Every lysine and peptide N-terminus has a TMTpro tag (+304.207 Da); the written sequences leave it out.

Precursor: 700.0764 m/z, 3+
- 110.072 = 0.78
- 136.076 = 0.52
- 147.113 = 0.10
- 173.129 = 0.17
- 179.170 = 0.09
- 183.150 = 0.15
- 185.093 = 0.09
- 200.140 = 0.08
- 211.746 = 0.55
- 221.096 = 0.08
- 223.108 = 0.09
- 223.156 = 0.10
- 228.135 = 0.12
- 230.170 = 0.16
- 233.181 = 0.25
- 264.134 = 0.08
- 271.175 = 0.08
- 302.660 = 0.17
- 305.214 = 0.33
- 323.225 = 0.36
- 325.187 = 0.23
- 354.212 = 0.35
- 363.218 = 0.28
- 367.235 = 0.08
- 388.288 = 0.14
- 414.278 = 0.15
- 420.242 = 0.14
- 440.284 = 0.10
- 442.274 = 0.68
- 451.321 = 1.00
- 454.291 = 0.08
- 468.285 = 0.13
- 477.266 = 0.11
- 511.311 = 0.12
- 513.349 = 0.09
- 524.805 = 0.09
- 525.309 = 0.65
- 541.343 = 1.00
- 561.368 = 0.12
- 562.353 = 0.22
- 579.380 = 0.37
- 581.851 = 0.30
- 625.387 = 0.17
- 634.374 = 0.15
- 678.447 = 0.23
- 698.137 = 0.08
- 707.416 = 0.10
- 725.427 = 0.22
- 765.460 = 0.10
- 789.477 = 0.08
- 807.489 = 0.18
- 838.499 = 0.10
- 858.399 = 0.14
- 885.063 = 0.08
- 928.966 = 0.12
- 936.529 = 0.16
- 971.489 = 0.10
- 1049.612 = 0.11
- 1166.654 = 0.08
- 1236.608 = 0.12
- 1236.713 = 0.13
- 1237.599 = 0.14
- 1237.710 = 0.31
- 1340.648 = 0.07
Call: HVPSPLNLEEVQK
Probability: 99%
Could also be: n/a
Explained intensity: 59%
Backbone bonds with an ion: 10 of 12
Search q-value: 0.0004
Protein match: SH3-containing GRB2-like protein 3-interacting protein 1 (Sgip1, Q8VD37)
Position in protein: 368-380
Protein's organism: Mus musculus
Order taken from the database: P3-S4, P5-L6
Fragment annotation:
- 110.072 = 0.78 [Imm-H]
- 136.076 = 0.52 [unassigned]
- 147.113 = 0.10 [unassigned]
- 173.129 = 0.17 [unassigned]
- 179.170 = 0.09 [unassigned]
- 183.150 = 0.15 [unassigned]
- 185.093 = 0.09 [internal PS]
- 200.140 = 0.08 [internal LN-CO]
- 211.746 = 0.55 [unassigned]
- 221.096 = 0.08 [unassigned]
- 223.108 = 0.09 [unassigned]
- 223.156 = 0.10 [unassigned]
- 228.135 = 0.12 [internal LN]
- 230.170 = 0.16 [unassigned]
- 233.181 = 0.25 [unassigned]
- 264.134 = 0.08 [unassigned]
- 271.175 = 0.08 [b2(2+)]
- 302.660 = 0.17 [unassigned]
- 305.214 = 0.33 [cleaved tag]
- 323.225 = 0.36 [unassigned]
- 325.187 = 0.23 [internal PLN]
- 354.212 = 0.35 [b4-H2O(2+)]
- 363.218 = 0.28 [b4(2+)]
- 367.235 = 0.08 [unassigned]
- 388.288 = 0.14 [unassigned]
- 414.278 = 0.15 [a1]
- 420.242 = 0.14 [unassigned]
- 440.284 = 0.10 [unassigned]
- 442.274 = 0.68 [b1]
- 451.321 = 1.00 [y1]
- 454.291 = 0.08 [unassigned]
- 468.285 = 0.13 [b6(2+)]
- 477.266 = 0.11 [unassigned]
- 511.311 = 0.12 [unassigned]
- 513.349 = 0.09 [a2]
- 524.805 = 0.09 [unassigned]
- 525.309 = 0.65 [b7(2+)]
- 541.343 = 1.00 [b2]
- 561.368 = 0.12 [y2-H2O]
- 562.353 = 0.22 [y2-NH3]
- 579.380 = 0.37 [y2]
- 581.851 = 0.30 [b8(2+)]
- 625.387 = 0.17 [unassigned]
- 634.374 = 0.15 [unassigned]
- 678.447 = 0.23 [y3]
- 698.137 = 0.08 [unassigned]
- 707.416 = 0.10 [b4-H2O]
- 725.427 = 0.22 [b4]
- 765.460 = 0.10 [unassigned]
- 789.477 = 0.08 [y4-H2O]
- 807.489 = 0.18 [y4]
- 838.499 = 0.10 [unassigned]
- 858.399 = 0.14 [unassigned]
- 885.063 = 0.08 [unassigned]
- 928.966 = 0.12 [unassigned]
- 936.529 = 0.16 [y5]
- 971.489 = 0.10 [unassigned]
- 1049.612 = 0.11 [b7]
- 1166.654 = 0.08 [unassigned]
- 1236.608 = 0.12 [unassigned]
- 1236.713 = 0.13 [unassigned]
- 1237.599 = 0.14 [unassigned]
- 1237.710 = 0.31 [unassigned]
- 1340.648 = 0.07 [unassigned]

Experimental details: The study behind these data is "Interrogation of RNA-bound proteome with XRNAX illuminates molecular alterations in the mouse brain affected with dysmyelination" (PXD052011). Material from Mus musculus was analysed. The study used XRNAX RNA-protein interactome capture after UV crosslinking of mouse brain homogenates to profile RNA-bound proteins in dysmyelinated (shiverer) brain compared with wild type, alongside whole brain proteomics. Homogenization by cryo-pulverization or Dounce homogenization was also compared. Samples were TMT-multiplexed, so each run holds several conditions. The sample: material: whole brain. The digesting enzyme was trypsin. The instrument was Q Exactive HF-X, and the fragmentation method was HCD.